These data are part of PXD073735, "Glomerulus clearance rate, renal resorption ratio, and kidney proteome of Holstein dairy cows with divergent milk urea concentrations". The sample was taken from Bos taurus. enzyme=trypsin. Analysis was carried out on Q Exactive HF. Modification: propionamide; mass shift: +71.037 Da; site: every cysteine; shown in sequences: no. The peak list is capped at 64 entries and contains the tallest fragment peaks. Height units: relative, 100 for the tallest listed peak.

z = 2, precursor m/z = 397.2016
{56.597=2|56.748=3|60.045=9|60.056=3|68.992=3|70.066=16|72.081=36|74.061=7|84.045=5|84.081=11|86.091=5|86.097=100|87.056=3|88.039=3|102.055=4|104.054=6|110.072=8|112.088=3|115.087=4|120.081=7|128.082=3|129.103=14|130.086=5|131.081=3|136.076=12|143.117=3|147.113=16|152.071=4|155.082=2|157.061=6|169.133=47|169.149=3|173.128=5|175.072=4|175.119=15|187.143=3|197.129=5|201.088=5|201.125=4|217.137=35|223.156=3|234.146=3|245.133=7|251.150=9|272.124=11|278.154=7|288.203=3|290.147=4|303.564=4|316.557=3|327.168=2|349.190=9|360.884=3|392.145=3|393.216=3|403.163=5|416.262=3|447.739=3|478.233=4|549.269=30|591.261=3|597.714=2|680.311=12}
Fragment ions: 147.113 -> y1 +K; 278.154 -> y2 +M; 349.190 -> y3 +A; 478.233 -> y4 +E; 549.269 -> y5 +A; 680.311 -> y6 +M; 245.133 -> b2 +LM; 129.103 -> y1-18; 130.086 -> y1-17; 217.137 -> a2; 201.088 -> internal-AE; 272.124 -> internal-AEA; 403.163 -> internal-MAEA; 84.045 -> imm. E-18; 84.081 -> imm. K-17; 86.097 -> imm. L/I; 102.055 -> imm. E; 104.054 -> imm. M
Potential peptides:
1) LMAEAMK (99%)
Modified residues: none
Formula: C33H60N8O10S2
Share of listed intensity explained: 50%
Backbone bonds with an ion: 6 of 6
Source protein: Flavin-containing monooxygenase (FMO4, G5E5J8)
Protein's organism: Bos taurus
Precursor neutral mass: 792.389 Da
Stretches of unproven order: none